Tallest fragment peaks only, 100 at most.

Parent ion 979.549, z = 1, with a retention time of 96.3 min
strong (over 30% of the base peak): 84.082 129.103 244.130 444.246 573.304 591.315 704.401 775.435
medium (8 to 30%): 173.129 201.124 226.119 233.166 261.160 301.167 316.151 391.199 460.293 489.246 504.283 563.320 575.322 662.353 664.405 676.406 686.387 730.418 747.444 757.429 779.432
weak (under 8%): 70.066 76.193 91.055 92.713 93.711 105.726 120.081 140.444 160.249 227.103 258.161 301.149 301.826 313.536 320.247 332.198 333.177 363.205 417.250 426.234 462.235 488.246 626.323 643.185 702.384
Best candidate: SLDKFLASV (confidence 99%)
Mods: none
Cleavages seen: 6 of 8
Protein: Hemoglobin subunit alpha (HBA1, P69905)
Position in protein: 125-133
Protein's organism: Homo sapiens
Precursor neutral mass: 978.542 Da
Residues whose order the peaks leave open: S1-L2, S8-V9
Fragment ions:
ion	m/z
immonium K-NH3	84.082
immonium F	120.081
a2	173.129
b2	201.124
internal FL-CO	233.166
internal DK	244.130
internal FL	261.160
b3	316.151
internal FLA	332.198
internal DKF	391.199
b4-H2O	426.234
b4	444.246
internal KFLA	460.293
internal LDKF	504.283
a5	563.320
b5-H2O	573.304
b5	591.315
y6	664.405
a6	676.406
b6-H2O	686.387
b6	704.401
a7	747.444
b7-H2O	757.429
b7	775.435
y7	779.432

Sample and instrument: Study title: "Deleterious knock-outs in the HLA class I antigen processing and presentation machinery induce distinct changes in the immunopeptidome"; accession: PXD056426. Species: Homo sapiens. Recorded for this sample: strain: HAP1; material: cultured cells; extract: HLA class I immunopeptides (W6/32 immunoprecipitation). No protease digestion was performed before the peptides were measured. The fragmentation method was HCD, and the measurements were made on Q Exactive HF.